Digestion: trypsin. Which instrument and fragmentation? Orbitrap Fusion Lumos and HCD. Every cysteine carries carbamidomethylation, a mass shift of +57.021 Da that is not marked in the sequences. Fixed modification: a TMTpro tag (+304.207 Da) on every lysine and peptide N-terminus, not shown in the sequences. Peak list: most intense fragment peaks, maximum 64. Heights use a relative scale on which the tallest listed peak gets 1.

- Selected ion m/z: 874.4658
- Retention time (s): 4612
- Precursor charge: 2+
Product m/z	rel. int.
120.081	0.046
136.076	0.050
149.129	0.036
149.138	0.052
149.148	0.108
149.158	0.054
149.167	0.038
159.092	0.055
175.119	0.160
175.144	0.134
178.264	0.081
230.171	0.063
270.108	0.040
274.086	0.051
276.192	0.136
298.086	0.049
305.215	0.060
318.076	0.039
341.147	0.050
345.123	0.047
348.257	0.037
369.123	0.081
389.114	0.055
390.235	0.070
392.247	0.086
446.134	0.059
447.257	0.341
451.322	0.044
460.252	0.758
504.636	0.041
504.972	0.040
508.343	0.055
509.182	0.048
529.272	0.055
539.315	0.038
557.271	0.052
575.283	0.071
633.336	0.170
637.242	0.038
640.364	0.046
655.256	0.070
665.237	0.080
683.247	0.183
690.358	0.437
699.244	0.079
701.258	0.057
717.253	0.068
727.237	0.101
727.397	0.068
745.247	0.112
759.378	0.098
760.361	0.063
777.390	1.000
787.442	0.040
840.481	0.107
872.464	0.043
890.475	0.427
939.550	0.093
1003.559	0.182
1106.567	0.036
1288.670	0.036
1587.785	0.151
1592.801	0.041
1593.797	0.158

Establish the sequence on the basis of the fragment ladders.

Precursor: m/z 874.4658; charge: 2+; neutral mass: 1746.917 Da.

y series | from C-terminus | start H2O + H+ (19.018):
y1 175.119: +156.101 = R
y? 460.252: +285.133 = tentatively E + R, or V + W, order unknown
y? 575.283: +115.031 = a gap consistent with D
Last y ion to MH+: 1172.64 = unidentified residues

b ladder as read from the N-terminus, with a proton (1.007) as the base:
b1 392.247: +391.240 = S with the terminal +304.21
b2 539.315: +147.068 = F
b3 640.364: +101.049 = T
b4 727.397: +87.033 = S
b5 840.481: +113.084 = L/I
b6 939.550: +99.069 = V
b? 1288.670: +349.120 = unidentified residues

The complement of y 575.283 lies 234.10 from b 939.550: tentatively A + Y, or F + S, or H + P, order unknown

What the steps support is SFTSLV(234.10 Da)(115.031 Da)(285.133 Da)R; they leave the rest open. I and L are not distinguished.

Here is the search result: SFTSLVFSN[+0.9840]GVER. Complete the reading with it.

FS weighs 234.100, for the gap of 234.10.
N[+0.9840] weighs 115.027, for the gap of 115.031.
GVE weighs 285.132, for the gap of 285.133.
Peptide mass: 1746.911 Da (calculated).

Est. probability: 99%
Annotation: 175.119 (y1), 460.252 (y4), 575.283 (y5), 392.247 (b1), 539.315 (b2), 640.364 (b3), 727.397 (b4), 840.481 (b5), 939.550 (b6), 1288.670 (b9), 557.271 (y5-H2O), 120.081 (imm F), 305.215 (intact tag)